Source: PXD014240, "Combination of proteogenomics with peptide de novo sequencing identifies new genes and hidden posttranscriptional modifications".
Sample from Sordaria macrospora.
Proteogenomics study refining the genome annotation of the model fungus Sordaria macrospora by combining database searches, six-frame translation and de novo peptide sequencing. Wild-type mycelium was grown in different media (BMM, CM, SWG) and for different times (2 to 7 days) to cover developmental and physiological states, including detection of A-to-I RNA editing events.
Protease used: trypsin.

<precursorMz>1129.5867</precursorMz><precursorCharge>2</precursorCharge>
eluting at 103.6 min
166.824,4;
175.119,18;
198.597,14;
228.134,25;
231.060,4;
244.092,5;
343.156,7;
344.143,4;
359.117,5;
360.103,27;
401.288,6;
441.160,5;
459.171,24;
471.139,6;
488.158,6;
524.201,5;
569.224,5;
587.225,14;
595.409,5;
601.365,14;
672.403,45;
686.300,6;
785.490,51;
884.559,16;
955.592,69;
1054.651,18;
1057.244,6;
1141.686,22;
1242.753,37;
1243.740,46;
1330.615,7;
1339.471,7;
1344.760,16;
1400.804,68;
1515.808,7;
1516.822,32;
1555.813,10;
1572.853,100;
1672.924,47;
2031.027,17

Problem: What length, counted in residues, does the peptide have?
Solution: 22 residues long.

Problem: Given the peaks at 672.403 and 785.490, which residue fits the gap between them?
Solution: With a residue mass of 113.084, leucine or isoleucine (L/I) matches the gap of 113.087.

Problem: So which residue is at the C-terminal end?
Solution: The residue is arginine (R).

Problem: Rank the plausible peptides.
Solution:
1. VQDDEVGDGTTSVAVLAAELLR 90%

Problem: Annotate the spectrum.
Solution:
y(1): 175.119
y(3): 401.288
y(5): 601.365
y(6): 672.403
y(7): 785.490
y(8): 884.559
y(9): 955.592
y(10): 1054.651
y(11): 1141.686
y(12): 1242.753
y(14): 1400.804
y(15): 1515.808
y(16): 1572.853
y(20): 2031.027
b(2): 228.134
b(3): 343.156
b(5): 587.225
b(6): 686.300
y(16)-NH3: 1555.813
b(4)-NH3: 441.160
b(5)-H2O: 569.224
internal DD: 231.060
internal QD: 244.092
internal DEV: 344.143
internal QDD: 359.117
internal DDE: 360.103
internal DDEV: 459.171
internal QDDE: 488.158

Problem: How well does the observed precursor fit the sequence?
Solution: Against the calculated m/z of 1129.5792, the error is +6.7 ppm.